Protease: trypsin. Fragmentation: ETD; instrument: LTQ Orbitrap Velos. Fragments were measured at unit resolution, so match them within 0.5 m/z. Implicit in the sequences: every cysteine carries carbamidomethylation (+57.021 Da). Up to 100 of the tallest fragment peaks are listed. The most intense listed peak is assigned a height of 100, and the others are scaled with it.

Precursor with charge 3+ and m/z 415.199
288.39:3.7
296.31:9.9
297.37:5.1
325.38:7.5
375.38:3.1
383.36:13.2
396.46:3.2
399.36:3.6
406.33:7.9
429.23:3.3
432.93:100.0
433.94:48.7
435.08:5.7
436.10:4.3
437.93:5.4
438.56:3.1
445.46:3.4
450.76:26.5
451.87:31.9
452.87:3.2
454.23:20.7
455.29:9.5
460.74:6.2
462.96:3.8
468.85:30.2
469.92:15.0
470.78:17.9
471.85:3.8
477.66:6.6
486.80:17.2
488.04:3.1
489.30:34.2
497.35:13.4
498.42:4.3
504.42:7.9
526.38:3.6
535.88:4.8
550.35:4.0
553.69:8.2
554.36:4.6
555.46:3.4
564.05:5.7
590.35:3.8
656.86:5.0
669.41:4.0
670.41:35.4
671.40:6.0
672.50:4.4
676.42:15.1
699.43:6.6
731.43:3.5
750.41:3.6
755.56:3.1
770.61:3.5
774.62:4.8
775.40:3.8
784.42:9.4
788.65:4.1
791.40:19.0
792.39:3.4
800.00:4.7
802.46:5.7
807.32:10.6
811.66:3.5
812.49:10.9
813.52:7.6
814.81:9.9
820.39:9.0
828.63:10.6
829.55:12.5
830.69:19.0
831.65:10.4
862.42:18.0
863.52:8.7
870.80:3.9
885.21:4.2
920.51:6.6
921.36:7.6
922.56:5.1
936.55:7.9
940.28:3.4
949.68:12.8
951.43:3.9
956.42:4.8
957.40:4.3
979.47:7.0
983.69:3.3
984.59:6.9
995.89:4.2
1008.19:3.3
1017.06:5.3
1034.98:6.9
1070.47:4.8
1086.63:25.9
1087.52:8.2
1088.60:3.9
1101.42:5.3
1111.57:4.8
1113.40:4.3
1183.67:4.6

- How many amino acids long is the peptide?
  11 residues.

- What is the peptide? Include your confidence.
  SYGLHTDASHR
Est. probability: 99%

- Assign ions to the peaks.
  296.31 → z(2)
383.36 → z(3)
454.23 → z(4)
489.30 → z(9)++
670.41 → z(6)
676.42 → c(6)
791.40 → c(7)
807.32 → z(7)
862.42 → c(8)
920.51 → z(8)
949.68 → c(9)
1086.63 → c(10)